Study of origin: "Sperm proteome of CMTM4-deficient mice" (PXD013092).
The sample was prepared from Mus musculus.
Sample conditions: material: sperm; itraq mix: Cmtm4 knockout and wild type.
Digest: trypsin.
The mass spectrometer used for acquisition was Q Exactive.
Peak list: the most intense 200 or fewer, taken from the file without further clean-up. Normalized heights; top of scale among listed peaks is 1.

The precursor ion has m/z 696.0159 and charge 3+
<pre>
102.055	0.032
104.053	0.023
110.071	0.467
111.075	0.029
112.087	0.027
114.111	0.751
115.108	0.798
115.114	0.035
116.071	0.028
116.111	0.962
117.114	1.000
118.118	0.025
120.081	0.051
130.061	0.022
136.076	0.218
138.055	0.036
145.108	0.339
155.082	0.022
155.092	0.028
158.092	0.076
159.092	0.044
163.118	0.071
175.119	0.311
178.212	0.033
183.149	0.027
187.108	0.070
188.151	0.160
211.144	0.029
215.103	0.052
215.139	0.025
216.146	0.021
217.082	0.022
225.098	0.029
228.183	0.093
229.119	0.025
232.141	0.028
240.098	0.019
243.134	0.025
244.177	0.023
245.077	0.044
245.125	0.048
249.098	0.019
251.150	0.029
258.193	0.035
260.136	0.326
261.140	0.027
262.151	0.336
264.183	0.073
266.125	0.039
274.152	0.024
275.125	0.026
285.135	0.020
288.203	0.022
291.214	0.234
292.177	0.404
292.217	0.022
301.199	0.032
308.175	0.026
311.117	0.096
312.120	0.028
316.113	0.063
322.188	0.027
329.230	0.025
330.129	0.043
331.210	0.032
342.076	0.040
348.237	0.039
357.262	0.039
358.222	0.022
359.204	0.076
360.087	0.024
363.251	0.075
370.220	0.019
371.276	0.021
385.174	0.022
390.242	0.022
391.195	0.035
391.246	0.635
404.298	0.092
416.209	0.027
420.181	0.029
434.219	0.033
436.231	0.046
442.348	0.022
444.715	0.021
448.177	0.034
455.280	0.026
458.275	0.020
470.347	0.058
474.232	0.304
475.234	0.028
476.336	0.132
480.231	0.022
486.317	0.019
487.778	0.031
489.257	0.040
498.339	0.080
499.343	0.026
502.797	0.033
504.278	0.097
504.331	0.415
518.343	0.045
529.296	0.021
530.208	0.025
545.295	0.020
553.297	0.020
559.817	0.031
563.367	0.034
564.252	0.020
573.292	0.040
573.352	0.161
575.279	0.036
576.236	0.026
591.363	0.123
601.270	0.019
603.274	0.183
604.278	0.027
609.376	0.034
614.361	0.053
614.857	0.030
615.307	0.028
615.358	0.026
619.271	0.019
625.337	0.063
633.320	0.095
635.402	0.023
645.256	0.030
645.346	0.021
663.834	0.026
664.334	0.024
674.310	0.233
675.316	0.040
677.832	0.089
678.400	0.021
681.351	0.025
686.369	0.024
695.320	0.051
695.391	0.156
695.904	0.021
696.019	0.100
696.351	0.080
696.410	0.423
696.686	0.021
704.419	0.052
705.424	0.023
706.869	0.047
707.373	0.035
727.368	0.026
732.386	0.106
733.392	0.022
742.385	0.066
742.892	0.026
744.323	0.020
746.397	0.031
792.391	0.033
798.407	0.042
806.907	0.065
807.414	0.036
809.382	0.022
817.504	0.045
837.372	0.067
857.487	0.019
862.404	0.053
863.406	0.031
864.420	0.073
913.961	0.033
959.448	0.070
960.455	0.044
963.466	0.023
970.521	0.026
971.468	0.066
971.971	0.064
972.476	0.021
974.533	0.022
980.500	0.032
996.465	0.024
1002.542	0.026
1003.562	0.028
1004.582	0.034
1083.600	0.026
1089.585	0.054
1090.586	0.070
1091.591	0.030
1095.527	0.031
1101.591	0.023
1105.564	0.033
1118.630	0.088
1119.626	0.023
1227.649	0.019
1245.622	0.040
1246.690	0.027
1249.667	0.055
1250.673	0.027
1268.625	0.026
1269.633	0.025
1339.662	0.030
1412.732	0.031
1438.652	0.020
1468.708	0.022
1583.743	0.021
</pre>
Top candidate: [+144.1021]-DVDEAYMNK[+144.1021]VELESR, probability 99%
Mods: an iTRAQ 4-plex tag on the N-terminus and an iTRAQ 4-plex tag on K9; Molecular formula: C83[13C]6H144N22[15N]2O31S; Calculated mass: 2085.0292 Da; Share of listed intensity explained: 51%; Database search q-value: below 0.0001; Protein: Keratin, type II cytoskeletal 8 (Krt8, P11679); Location: 205-219; Precursor neutral mass: 2085.026 Da; Residues whose order the peaks leave open: none
Annotated peaks:
- 117.114: tag reporter
- 116.111: tag reporter
- 115.108: tag reporter
- 114.111: tag reporter
- 145.108: tag ion
- 262.151: y2
- 260.136: b1
- 175.119: y1
- 474.232: b3
- 674.310: b5
- 136.076: Y immonium
- 603.274: b4
- 732.386: y6
- 696.019: precursor+++
- 504.278: y4
- 633.320: y5
- 677.832: b9++
- 1118.630: y8
- 696.351: precursor+++ isotope
- 359.204: b2
- 158.092: y1-NH3
- 864.420: y13++
- 837.372: b6
- 742.385: y11++
- 806.907: y12++
- 316.113: int. DEA
- 625.337: y9++
- 1249.667: y9
- 245.125: y2-NH3
- 706.869: y10++
- 675.316: b5 isotope
- 807.414: y12++ isotope
- 575.279: a4
- 707.373: y10++ isotope
- 391.195: y3
- 115.114: tag reporter
- 1004.582: y7
- 502.797: y7++
- 913.961: y14++
- 102.055: E immonium
- 331.210: a2
- 1412.732: y10
- 559.817: y8++
- 615.307: y5-H2O
- 475.234: b3 isotope
- 232.141: a1
- 112.087: R-NH3 immonium
- 1250.673: y9 isotope
- 261.140: b1 isotope
- 604.278: b4 isotope
- 615.358: int. NK[+144.1021]VE
- 727.368: b10++
- 742.892: y11++ isotope
- 681.351: int. YMNK[+144.1021]
- 118.118: tag reporter isotope
- 1119.626: y8 isotope
- 1101.591: y8-NH3
- 104.053: M immonium
- 809.382: a6
- 733.392: y6 isotope
- 696.686: precursor+++ 2nd isotope
- 486.317: int. NK[+144.1021]V